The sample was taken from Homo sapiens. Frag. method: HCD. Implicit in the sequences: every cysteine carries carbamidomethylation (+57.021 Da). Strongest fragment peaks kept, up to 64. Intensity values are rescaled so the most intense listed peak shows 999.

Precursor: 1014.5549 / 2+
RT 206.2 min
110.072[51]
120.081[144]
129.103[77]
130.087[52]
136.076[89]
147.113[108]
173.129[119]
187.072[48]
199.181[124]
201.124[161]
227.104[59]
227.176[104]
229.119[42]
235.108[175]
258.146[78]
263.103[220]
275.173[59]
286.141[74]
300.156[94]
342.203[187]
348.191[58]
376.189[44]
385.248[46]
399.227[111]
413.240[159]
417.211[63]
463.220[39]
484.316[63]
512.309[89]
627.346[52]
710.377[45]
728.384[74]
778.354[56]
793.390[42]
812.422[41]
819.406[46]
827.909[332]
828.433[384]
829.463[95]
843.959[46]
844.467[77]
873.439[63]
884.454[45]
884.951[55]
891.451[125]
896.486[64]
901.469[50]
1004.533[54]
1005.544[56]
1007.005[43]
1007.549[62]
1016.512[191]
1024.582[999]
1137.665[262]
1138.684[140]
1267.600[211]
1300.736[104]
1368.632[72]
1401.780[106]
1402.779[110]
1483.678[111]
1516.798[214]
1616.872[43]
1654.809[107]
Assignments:
147.113  y1+ +K
1024.582  y9+
1137.665  y10+ +I
1300.736  y11+ +Y
1401.780  y12+ +T
1516.798  y13+ +D
843.959  y15++ +AV
901.469  y16++ +D
227.176  b2+ +LL
342.203  b3+ +D
413.240  b4+ +A
512.309  b5+ +V
728.384  b7+ +DT
891.451  b8+ +Y
1004.533  b9+ +I
129.103  y1-H2O+
130.087  y1-NH3+
258.146  y2-H2O+
1007.549  y9-NH3+
710.377  b7-H2O+
873.439  b8-H2O+
199.181  a2+
385.248  a4+
484.316  a5+
1005.544  p-H2O++
187.072  int. DA
201.124  int. LD-CO
229.119  int. LD
286.141  int. DAV
300.156  int. LDA
399.227  int. LDAV
136.076  Imm-Y
844.467  y15++ iso1
1402.779  y12+ iso1
Proposed peptide: LLDAVDTYIPVPARDLEK [high]
Mods: none
Formula: C92H150N22O29
Calculated monoisotopic mass: 2027.0939 Da
Precursor mass error: +0.7 ppm
Share of listed intensity explained: 57%
From protein: Elongation factor Tu, mitochondrial (TUFM, P49411)
Protein positions: 242-259
Taxon: Homo sapiens
Precursor neutral mass: 2027.095 Da
Stretches of unproven order: P10-E17